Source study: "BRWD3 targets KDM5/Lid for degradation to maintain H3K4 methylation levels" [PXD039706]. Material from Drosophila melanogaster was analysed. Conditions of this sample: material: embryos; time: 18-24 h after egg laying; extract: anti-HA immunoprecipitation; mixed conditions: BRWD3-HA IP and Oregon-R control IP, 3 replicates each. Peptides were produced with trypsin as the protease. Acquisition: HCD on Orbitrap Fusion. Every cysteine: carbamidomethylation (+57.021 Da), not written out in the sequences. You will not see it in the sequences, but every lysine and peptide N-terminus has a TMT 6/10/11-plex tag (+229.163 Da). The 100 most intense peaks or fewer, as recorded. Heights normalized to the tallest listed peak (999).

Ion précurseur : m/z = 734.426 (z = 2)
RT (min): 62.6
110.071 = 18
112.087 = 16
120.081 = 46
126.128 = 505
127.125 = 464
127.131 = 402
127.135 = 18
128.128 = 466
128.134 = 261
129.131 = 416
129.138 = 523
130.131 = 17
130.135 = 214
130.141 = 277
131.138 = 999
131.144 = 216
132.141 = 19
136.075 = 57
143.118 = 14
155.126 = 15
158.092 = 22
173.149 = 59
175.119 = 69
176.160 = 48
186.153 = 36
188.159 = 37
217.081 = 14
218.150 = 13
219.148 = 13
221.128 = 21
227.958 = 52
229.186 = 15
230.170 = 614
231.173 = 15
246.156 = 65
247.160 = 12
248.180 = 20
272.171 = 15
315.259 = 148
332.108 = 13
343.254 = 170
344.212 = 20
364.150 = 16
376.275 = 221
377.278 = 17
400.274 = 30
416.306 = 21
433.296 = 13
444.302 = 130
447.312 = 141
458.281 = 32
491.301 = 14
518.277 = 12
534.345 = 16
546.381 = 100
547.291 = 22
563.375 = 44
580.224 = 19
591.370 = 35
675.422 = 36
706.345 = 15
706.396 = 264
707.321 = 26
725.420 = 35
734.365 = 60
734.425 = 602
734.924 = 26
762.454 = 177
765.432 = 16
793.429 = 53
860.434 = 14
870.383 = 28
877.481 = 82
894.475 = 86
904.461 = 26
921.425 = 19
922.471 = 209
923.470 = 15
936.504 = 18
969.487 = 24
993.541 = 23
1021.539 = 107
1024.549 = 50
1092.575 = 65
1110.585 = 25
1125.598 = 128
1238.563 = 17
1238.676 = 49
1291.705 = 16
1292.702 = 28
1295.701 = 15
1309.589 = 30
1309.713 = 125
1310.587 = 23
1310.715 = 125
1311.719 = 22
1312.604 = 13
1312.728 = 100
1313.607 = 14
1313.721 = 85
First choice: LTFDSEVAK, 99%
Mods: only the fixed ones
Elemental formula: C61[13C]8H112N12[15N]2O20
Observed mass: 1466.837 Da
Assignments:
y1 +K: 376.275
y2 +A: 447.312
y3 +V: 546.381
y4 +E: 675.422
y5 +S: 762.454
y6 +D: 877.481
y7 +F: 1024.549
y8 +T: 1125.598
b1 +L: 343.254
b2 +T: 444.302
b3 +F: 591.370
b4 +D: 706.396
b5 +S: 793.429
b6 +E: 922.471
b7 +V: 1021.539
b8 +A: 1092.575
b6-H2O: 904.461
a1: 315.259
a2: 416.306
a3: 563.375
a5: 765.432
a6: 894.475
a7: 993.541
precursor-H2O^2: 725.420
precursor^2: 734.425
internal SE: 217.081
internal DSE: 332.108
internal TFD: 364.150
imm(F): 120.081
cleaved tag: 230.170
tag reporter: 126.128
tag reporter: 127.125
tag reporter: 127.131
tag reporter: 127.135
tag reporter: 128.128
tag reporter: 128.134
tag reporter: 129.131
tag reporter: 129.138
tag reporter: 130.131
tag reporter: 130.135
tag reporter: 130.141
tag reporter: 131.138
tag reporter: 131.144
tag reporter isotope: 132.141
cleaved tag isotope: 231.173
y1 isotope: 377.278
precursor^2 isotope: 734.924
b6 isotope: 923.470